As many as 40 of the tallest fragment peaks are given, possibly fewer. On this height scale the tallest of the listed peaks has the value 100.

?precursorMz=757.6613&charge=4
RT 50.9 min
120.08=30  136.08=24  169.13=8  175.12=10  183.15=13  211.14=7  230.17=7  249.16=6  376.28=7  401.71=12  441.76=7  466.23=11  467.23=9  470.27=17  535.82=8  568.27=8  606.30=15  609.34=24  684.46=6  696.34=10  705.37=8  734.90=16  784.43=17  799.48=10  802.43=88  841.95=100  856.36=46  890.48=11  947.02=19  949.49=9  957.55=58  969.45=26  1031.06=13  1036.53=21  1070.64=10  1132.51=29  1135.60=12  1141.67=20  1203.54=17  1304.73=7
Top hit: [+229.1629]-FASVRLPGC[+57.0215]PPGVDPIVSFPVALSC[+57.0215]R (prob. 90%)
Mods: a TMT 6/10/11-plex tag on the N-terminus, carbamidomethylation on C9 and carbamidomethylation on C25; Chemical formula: C134[13C]4H220N35[15N]O36S2; Theoretical neutral mass: 3026.6037 Da; Bonds covered: 12 of 25; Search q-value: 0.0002; Order taken from the database: F1-C9, P10-G12, A22-C25
Peak identities: F immonium = 120.08; y(1) = 175.12; int(LP-CO) = 183.15; int(LP) = 211.14; intact tag = 230.17; y(7)++ = 401.71; int(PPGVD) = 466.23; y(5) = 606.30; b(9)++ = 609.34; y(6) = 705.37; b(12)++ = 734.90; b(13)++ = 784.43; y(7) = 802.43; b(14)++ = 841.95; b(15)++ = 890.48; b(16)++ = 947.02; y(8) = 949.49; b(18)-H2O++ = 1031.06; y(9) = 1036.53; y(10) = 1135.60
Likely co-fragmented peptide: [+229.1629]-ILLDDTGLAYIC[+57.0215]QTYER [z=3] - y(3) = 467.23; y(4) = 568.27; b(4) = 684.46; y(5) = 696.34; b(5) = 799.48; y(6) = 856.36; b(7) = 957.55; y(7) = 969.45; b(8) = 1070.64; y(8) = 1132.51; b(9) = 1141.67; y(9) = 1203.54; b(10) = 1304.73

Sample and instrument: Sample origin: Rattus norvegicus. Conditions of this sample: material: adenohypophysis; multiplexed conditions: negative control and GnRH (gonadorelin) treated. The sample was digested using trypsin. Instrument: Q Exactive HF, HCD.